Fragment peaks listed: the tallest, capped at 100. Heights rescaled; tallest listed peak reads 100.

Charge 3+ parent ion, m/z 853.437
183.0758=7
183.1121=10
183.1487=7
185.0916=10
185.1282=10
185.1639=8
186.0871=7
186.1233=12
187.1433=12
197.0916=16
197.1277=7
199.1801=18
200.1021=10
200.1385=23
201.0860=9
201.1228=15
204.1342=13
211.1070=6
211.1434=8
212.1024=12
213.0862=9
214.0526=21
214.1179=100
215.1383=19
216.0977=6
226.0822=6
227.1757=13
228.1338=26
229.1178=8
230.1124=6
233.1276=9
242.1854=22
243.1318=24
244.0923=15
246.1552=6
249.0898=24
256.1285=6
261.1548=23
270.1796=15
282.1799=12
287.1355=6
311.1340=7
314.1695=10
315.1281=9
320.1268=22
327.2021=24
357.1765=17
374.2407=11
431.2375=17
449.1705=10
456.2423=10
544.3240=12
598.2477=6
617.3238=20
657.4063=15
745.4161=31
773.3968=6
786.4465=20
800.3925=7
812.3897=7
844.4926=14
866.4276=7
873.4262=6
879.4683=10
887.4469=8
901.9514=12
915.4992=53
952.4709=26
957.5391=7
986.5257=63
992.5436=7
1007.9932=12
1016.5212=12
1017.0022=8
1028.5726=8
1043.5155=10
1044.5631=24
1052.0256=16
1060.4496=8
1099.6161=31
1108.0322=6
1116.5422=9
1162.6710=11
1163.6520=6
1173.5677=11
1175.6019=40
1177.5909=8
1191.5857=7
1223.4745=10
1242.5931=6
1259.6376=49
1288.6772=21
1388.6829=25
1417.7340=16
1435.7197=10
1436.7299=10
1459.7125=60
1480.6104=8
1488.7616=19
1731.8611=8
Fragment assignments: y2 (204.13), y3 (261.15), y4 (374.24), y6 (617.32), y7 (745.42), y8 (844.49), y10 (1044.56), y11 (1175.60), y12 (1288.68), y13 (1417.73), y14 (1488.76), y16 (1731.86), y16++ (866.43), y17++ (901.95), y18++ (952.47), y19++ (1016.52), y20++ (1052.03), y21++ (1116.54), b2 (214.12), b3 (327.20), b4 (456.24), y15-H2O++ (800.39), y19-NH3++ (1007.99), y20-NH3++ (1043.52), y21-NH3++ (1108.03), b2-NH3 (197.09), a2 (186.12), internal-LGG (228.13), internal-TAN (287.14), internal-LEA (314.17), internal-ANE (315.13), internal-NLE (357.18)
Match: VNLEAQTANEAELMEAVKNELGGK, very likely
Modifications: none; Chemical formula: C107H180N30O40S; Calculated monoisotopic mass: 2557.2694 Da; Bond coverage: 18 of 23; Protein match: CHORD domain-containing protein (PTTT1_LOCUS38897, A0A8J9TTU7); Protein positions: 262-285; Organism: Phaeodactylum tricornutum; Measured neutral mass: 2557.289 Da

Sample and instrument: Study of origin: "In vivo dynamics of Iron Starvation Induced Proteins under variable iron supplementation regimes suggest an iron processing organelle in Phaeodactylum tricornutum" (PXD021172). Sample from Phaeodactylum tricornutum. Sample conditions: material: cells. Digestion: trypsin. Acquisition instrument: Q Exactive Plus.